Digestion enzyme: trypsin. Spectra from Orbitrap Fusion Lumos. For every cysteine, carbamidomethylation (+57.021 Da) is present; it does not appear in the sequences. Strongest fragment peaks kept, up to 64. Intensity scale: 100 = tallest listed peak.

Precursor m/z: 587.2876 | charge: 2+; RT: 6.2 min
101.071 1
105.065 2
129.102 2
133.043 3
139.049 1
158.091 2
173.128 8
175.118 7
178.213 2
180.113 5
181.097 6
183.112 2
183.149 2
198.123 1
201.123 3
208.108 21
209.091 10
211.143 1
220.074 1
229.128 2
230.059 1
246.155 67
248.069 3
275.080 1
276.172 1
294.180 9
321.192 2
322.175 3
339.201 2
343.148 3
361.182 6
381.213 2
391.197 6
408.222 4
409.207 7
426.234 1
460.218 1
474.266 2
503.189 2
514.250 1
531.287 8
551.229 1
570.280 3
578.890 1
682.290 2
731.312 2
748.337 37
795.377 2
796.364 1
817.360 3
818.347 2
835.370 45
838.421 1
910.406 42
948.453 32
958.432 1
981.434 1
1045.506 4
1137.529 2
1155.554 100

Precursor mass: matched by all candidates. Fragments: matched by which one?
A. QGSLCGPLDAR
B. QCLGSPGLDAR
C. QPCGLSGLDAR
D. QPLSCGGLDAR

Choice D (QPLSCGGLDAR). Matching b and y ions: 5 for A, 6 for B, 7 for C and 11 for D.

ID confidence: 0.99
Marked peaks: 246.155 -> y2, 835.370 -> y8, 910.406 -> b9-H2O, 748.337 -> y7, 948.453 -> y9, 208.108 -> b2-H2O, 209.091 -> b2-NH3, 531.287 -> y5, 173.128 -> int LS-CO, 175.118 -> y1, 409.207 -> b4-NH3, 361.182 -> y3, 408.222 -> b4-H2O, 1045.506 -> y10, 201.123 -> int LS, 248.069 -> int SC, 817.360 -> y8-H2O, 322.175 -> b3-NH3, 133.043 -> imm C(cam), 682.290 -> b7-H2O, 731.312 -> y7-NH3, 229.128 -> y2-NH3, 183.112 -> int LS-H2O, 474.266 -> y4, 183.149 -> int PL-CO, 339.201 -> b3, 321.192 -> b3-H2O, 818.347 -> y8-NH3, 158.091 -> y1-NH3, 795.377 -> b8-H2O, 426.234 -> b4, 230.059 -> int SC-H2O, 275.080 -> int CGG, 514.250 -> y10-H2O^2, 211.143 -> int PL, 220.074 -> int SC-CO, 981.434 -> b10-H2O, 198.123 -> a2, 101.071 -> a1, 796.364 -> b8-NH3